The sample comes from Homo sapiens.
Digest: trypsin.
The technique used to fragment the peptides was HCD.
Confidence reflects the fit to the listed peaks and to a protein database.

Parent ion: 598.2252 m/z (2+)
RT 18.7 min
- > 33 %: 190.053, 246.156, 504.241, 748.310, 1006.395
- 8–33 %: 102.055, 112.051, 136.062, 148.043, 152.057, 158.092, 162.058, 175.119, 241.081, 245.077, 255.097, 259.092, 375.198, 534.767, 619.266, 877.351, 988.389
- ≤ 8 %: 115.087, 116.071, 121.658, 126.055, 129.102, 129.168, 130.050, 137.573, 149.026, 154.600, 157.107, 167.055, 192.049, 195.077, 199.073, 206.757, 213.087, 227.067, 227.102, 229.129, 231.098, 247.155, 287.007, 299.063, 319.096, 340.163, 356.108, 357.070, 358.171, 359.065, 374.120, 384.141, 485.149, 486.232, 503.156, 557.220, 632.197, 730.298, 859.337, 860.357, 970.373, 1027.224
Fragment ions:
imm(E) 102.055
y1-18 157.107
y1-17 158.092
a1 162.058
y1 175.119
b1 190.053
int ED-18 227.067
y2-17 229.129
int EE-28 231.098
int EE-18 241.081
int ED 245.077
y2 246.156
b2-64 255.097
int EE 259.092
b2 319.096
int EED-18 356.108
y3-17 358.171
int EED 374.120
y3 375.198
b3-64 384.141
y4-18 486.232
y4 504.241
y5 619.266
y6-18 730.298
y6 748.310
y7-18 859.337
y7 877.351
y8-18 988.389
y8 1006.395
Best candidate: [Acetyl]-M[Oxidation]EEEDEEAR
Probability correct: 99%
Molecular formula: C45H70N12O24S | Theoretical neutral mass: 1194.4347 Da | Intensity explained: 80% | Bond coverage: 8 of 8 | Protein's organism: Homo sapiens | Measured neutral mass: 1194.436 Da | Residues whose order the peaks leave open: none